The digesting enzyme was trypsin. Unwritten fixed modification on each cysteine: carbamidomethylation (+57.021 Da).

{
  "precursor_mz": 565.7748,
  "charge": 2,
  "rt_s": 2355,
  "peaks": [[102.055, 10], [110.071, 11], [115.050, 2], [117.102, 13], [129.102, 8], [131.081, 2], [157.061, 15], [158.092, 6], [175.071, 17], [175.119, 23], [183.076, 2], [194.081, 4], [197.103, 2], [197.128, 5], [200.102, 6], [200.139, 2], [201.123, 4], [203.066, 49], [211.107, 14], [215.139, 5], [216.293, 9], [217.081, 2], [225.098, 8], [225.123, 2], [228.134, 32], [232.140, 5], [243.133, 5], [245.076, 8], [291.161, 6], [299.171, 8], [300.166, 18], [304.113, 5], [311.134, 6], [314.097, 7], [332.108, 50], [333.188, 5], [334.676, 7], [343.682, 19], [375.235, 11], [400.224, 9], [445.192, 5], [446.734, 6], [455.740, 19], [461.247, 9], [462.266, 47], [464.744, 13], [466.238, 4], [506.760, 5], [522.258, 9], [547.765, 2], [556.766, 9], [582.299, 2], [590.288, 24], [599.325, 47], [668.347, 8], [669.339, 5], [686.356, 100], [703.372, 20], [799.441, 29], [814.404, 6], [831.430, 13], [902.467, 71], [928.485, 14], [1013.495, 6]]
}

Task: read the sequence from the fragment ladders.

The precursor's neutral mass is 1129.535 Da, given m/z 565.7748 and charge 2+.

For the y series, read from the C-terminus and start from water plus a proton (19.018):
y1 175.119: +156.101 = R
y3 375.235: +200.116 = possibly L/I + S, or T + V (order not shown)
y4 462.266: +87.031 = S
y5 599.325: +137.059 = H
y6 686.356: +87.031 = S
y7 799.441: +113.085 = L/I
y8 928.485: +129.044 = E
Gap from the last y ion to MH+: 202.06 = possibly D + S (order not shown)

From the N-terminus, the b series, with one proton (1.007) as its origin:
b2 203.066: +202.059 = possibly A + M, or D + S (order not shown)
b3 332.108: +129.042 = E
b4 445.192: +113.084 = L/I

What the steps support is [gap 202.059]ELSHS[gap 200.116]R; they leave the rest open. Each L may be isoleucine.

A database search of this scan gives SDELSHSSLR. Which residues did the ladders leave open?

The gap of 202.059 is SD, calculated 202.059.
The gap of 200.116 is SL, calculated 200.116.
The peptide's calculated mass is 1129.536 Da.

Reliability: 99%
Peak annotations: 175.119 y1 +R, 375.235 y3 +SL, 462.266 y4 +S, 599.325 y5 +H, 300.166 y5²⁺, 686.356 y6 +S, 343.682 y6²⁺, 799.441 y7 +L, 400.224 y7²⁺, 928.485 y8 +E, 464.744 y8²⁺, 522.258 y9²⁺ +D, 203.066 b2 +SD, 332.108 b3 +E, 445.192 b4 +L, 158.092 y1-NH3, 582.299 y5-NH3, 291.161 y5-H2O²⁺, 668.347 y6-H2O, 334.676 y6-H2O²⁺, 455.740 y8-H2O²⁺, 314.097 b3-H2O, 175.071 a2, 304.113 a3, 556.766 parent-H2O²⁺, 197.103 internal-SH-CO, 201.123 internal-LS, 215.139 internal-EL-CO, 217.081 internal-DE-CO, 225.098 internal-SH, 225.123 internal-EL-H2O, 243.133 internal-EL, 245.076 internal-DE, 102.055 imm. E, 110.071 imm. H